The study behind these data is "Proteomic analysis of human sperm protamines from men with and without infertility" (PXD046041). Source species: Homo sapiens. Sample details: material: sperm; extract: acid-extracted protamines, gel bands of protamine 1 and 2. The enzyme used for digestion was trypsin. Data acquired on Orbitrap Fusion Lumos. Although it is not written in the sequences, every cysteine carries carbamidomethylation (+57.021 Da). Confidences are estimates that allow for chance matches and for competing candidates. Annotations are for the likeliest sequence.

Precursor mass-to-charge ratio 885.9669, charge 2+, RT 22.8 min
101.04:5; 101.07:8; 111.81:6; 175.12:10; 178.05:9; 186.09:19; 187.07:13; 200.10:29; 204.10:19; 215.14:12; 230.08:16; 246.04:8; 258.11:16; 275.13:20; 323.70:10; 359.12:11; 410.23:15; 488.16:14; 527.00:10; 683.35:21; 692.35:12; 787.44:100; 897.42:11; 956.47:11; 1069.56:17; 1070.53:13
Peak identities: y2+ at 204.10, y3+ at 275.13, b2+ at 230.08, b3+ at 359.12, b4+ at 488.16, b8+ at 956.47, b9+ at 1069.56, b13++ at 692.35, y2-H2O+ at 186.09, y2-NH3+ at 187.07, y3-NH3+ at 258.11, b13-H2O++ at 683.35, immonium Q at 101.07
Candidate: NDEELNKLLGGVTIAQG (prob. 99%)
Mods: none
Chemical formula: C75H127N21O28
Theoretical neutral mass: 1769.9159 Da
Mass error: +1.9 ppm
Explained intensity: 45%
Bonds covered: 8 of 16
Neutral mass: 1769.919 Da
Peptide ends: one end was not made by the enzyme
Order taken from the database: N1-D2, L5-L8, G10-T13, Q16-G17